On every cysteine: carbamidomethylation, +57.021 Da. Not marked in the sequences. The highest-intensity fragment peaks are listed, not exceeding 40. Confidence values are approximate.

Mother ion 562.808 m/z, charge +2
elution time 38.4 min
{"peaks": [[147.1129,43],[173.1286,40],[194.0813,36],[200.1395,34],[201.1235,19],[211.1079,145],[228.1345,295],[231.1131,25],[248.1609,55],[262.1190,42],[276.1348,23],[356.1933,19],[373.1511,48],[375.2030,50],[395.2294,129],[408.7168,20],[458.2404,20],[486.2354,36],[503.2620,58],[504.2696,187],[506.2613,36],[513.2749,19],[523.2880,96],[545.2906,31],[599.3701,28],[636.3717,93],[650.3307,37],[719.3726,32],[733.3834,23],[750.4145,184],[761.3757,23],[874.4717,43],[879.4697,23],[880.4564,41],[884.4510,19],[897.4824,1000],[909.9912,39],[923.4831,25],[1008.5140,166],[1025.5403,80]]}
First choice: VQFNLQFTK
Assignment confidence: secure
Runners-up: none in contention
Formula: C53H81N13O14; Bonds covered: 8 of 8; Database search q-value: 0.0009; From protein: Spindle assembly abnormal protein 6 homolog (SASS6, Q6UVJ0); Protein positions: 559-567; Organism: Homo sapiens; Order not fixed by the main ion series: none
Marked peaks: 147.1129: y1; 200.1395: a2; 211.1079: b2-NH3; 228.1345: b2; 248.1609: y2; 262.1190: int FN; 276.1348: int QF; 356.1933: int NLQ; 375.2030: b3; 395.2294: y3; 503.2620: int QFNL; 504.2696: y8-H2O 2+; 506.2613: y4-NH3; 513.2749: y8 2+; 523.2880: y4; 636.3717: y5; 733.3834: y6-NH3; 750.4145: y6; 879.4697: y7-H2O; 880.4564: y7-NH3; 897.4824: y7; 1008.5140: y8-NH3; 1025.5403: y8

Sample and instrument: The study's record names Homo sapiens and Mus musculus. Sample details: genotype: JMJD5 catalytically dead mutant. enzyme=trypsin. Mass spectrometer: Orbitrap Fusion Lumos. Fragmentation method: HCD.